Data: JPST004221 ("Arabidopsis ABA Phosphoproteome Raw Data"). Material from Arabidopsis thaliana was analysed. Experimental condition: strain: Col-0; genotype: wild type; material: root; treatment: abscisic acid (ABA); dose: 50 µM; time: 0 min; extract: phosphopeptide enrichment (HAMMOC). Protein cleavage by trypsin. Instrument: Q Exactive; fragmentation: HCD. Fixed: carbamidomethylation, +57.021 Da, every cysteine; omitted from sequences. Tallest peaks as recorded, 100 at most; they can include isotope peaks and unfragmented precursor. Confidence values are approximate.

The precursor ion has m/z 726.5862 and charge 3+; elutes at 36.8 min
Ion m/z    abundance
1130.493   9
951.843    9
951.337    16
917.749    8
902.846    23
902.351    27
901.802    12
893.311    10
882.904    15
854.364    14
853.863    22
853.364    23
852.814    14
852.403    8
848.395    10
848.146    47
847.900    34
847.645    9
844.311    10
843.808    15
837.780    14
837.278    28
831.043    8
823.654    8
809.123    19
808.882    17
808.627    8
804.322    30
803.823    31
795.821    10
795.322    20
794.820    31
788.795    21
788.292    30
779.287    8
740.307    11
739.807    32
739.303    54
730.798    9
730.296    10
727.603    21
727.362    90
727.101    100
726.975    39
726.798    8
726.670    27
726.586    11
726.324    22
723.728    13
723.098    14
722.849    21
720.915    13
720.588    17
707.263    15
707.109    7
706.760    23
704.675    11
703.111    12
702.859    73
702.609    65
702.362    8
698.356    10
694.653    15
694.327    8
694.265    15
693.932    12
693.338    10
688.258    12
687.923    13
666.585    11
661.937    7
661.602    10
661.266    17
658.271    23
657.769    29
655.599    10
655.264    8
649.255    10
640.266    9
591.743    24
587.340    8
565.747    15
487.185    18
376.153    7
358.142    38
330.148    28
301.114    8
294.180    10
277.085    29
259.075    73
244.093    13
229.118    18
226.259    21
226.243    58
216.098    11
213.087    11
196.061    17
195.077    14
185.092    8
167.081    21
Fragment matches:
y2: 294.180
y4: 587.340
y5: 702.362
y12(2+): 837.278
y13(2+): 901.802
y14(2+): 951.337
b2: 277.085
b3: 376.153
y9-H3PO4: 1130.493
y9-H3PO4(2+): 565.747
y10-H3PO4(2+): 649.255
y11-H3PO4(2+): 706.760
y12-H3PO4(2+): 788.292
y13-H3PO4(2+): 852.814
y14-H3PO4(2+): 902.351
b2-CH4SO: 213.087
b2-H2O: 259.075
b3-H2O: 358.142
b4-H2O: 487.185
prec-H3PO4(3+): 693.932
prec-H2O(3+): 720.588
prec(3+): 726.586
prec-H3PO4(3+) M+1: 694.265
y11-H3PO4(2+) M+1: 707.263
y12-H3PO4(2+) M+1: 788.795
y12(2+) M+1: 837.780
y14-H3PO4(2+) M+1: 902.846
y14(2+) M+1: 951.843
Ranked matches:
1. EM(ox)VEYDS(ph)S(ph)DDEDRHFK - near certain, 99%
Mods: oxidation on M2, phosphorylation on S7 and phosphorylation on S8 | Elemental formula: C83H122N22O41P2S | Error: +1.6 ppm | Bond coverage: 6 of 15 | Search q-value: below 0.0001 | Order not shown by the fragments: E1-M2, Y5-E11, R13-H14, F15-K16